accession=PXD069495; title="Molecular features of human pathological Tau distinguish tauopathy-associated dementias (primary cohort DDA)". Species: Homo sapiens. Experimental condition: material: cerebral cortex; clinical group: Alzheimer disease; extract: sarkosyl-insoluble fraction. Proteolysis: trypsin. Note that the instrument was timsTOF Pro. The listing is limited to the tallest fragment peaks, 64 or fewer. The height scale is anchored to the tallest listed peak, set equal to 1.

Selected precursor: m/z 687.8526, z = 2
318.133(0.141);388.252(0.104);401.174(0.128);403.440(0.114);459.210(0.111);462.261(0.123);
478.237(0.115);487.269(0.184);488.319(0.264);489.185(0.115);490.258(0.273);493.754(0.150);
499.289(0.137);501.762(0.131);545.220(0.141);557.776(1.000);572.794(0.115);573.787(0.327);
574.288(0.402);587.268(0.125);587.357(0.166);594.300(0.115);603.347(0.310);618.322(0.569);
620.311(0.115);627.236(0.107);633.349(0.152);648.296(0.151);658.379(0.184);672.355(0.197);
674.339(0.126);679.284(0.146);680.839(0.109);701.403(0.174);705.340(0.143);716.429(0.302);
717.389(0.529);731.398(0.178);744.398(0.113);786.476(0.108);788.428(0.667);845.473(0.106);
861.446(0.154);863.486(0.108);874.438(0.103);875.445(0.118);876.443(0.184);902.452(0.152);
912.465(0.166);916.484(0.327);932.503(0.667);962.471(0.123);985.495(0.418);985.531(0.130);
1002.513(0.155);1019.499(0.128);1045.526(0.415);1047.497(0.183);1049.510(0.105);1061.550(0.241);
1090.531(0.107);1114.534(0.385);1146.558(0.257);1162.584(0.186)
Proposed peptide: SEIEQAVQSLDR
Confidence: 0.99
Monoisotopic mass: 1373.6787 Da | Cleavages seen: 6 of 11 | Protein: Actin-related protein 2/3 complex subunit 5-like protein (ARPC5L, Q9BPX5) | Specificity: one end was not made by the enzyme
Assignments: {"490.258": "y4", "618.322": "y5", "717.389": "y6", "788.428": "y7", "916.484": "y8", "1045.526": "y9", "459.210": "b4", "587.268": "b5"}